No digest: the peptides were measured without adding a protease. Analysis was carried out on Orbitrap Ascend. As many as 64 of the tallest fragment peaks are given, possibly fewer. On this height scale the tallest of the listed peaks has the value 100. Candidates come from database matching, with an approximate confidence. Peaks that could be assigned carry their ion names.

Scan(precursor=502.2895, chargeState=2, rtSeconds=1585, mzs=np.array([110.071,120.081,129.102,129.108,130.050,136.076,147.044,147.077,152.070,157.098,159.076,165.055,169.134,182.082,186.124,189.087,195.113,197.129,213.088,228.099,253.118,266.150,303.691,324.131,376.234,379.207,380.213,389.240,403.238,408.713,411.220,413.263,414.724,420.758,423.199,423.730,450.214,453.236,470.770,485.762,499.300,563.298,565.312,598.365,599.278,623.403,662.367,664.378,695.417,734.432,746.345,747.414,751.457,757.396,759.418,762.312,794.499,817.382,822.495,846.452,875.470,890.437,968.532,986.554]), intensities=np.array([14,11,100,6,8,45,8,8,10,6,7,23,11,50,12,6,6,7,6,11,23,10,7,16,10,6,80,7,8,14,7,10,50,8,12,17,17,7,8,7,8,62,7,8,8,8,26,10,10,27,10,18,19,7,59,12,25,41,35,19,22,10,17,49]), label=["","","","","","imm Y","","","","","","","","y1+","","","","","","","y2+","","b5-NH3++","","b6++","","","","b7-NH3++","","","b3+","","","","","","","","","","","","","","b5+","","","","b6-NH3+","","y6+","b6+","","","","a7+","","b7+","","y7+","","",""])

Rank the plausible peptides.
KQRPLQAY
Posterior probability: 99%
Not ruled out: none